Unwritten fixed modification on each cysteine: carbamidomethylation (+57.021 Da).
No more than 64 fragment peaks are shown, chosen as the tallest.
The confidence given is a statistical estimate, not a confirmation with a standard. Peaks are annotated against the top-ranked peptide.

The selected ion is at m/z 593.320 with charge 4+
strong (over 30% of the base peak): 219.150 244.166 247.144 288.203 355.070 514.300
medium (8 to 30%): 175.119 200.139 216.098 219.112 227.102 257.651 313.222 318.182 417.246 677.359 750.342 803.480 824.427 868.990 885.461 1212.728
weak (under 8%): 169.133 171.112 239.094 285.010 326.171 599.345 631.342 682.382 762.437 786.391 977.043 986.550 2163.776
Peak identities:
y1: 175.119
y2: 288.203
y3: 417.246
y4: 514.300
y4^2: 257.651
y5: 677.359
y6: 824.427
b2: 200.139
b3: 313.222
b11^2: 599.345
Proposed peptide: AKLPGAFHYLVTTFFYPELR
Confidence in the match: 90%
Not ruled out: n/a
Elemental formula: C117H168N26O27 | Intensity explained: 39% | Organism: Myxococcus xanthus | Measured neutral mass: 2369.251 Da

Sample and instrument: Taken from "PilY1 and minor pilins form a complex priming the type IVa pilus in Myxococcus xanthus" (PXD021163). Organism of origin: Myxococcus xanthus DK 1622. Experimental condition: strain: DK1622 derivative. The proteins underwent trypsin digestion. These spectra were measured on Q Exactive.